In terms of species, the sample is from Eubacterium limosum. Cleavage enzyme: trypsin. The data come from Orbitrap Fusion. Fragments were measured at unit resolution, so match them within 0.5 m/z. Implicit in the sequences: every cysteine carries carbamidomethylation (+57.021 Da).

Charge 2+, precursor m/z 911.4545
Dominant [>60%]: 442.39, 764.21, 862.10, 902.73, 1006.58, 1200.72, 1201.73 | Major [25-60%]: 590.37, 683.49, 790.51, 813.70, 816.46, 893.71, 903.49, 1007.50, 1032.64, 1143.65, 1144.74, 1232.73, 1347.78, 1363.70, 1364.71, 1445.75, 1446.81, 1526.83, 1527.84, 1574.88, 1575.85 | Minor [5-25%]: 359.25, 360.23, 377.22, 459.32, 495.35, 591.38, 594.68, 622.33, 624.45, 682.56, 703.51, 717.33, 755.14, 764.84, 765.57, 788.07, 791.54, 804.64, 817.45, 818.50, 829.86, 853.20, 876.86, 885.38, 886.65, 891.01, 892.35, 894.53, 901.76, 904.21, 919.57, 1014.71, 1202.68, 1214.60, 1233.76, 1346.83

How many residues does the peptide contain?
16 residues.

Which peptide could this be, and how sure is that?
1. VPVYYGHSESINVETK, very strong, 99%

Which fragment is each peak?
377.22 → y3
590.37 → y5
703.51 → y6
790.51 → y7
919.57 → y8
1006.58 → y9
1143.65 → y10
1200.72 → y11
1363.70 → y12
682.56 → y12^2+
1526.83 → y13
764.21 → y13^2+
813.70 → y14^2+
862.10 → y15^2+
459.32 → b4
622.33 → b5
816.46 → b7
1032.64 → b9
1232.73 → b11
1445.75 → b13
1574.88 → b14
788.07 → b14^2+
359.25 → y3-H2O
360.23 → y3-NH3
804.64 → y14-H2O^2+
1214.60 → b11-H2O
902.73 → prec-H2O^2+
591.38 → y5 M+1
791.54 → y7 M+1
817.45 → b7 M+1
1007.50 → y9 M+1
1201.73 → y11 M+1
1233.76 → b11 M+1
1364.71 → y12 M+1
1446.81 → b13 M+1
1527.84 → y13 M+1
1575.85 → b14 M+1

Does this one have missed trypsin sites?
No missed cleavages.

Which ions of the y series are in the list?
y3, y5, y6, y7, y8, y9, y10, y11, y12, y13, y14 and y15.

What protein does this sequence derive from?
Aspartate-semialdehyde dehydrogenase (asd, A0ABT5UM82), residues 231 to 246.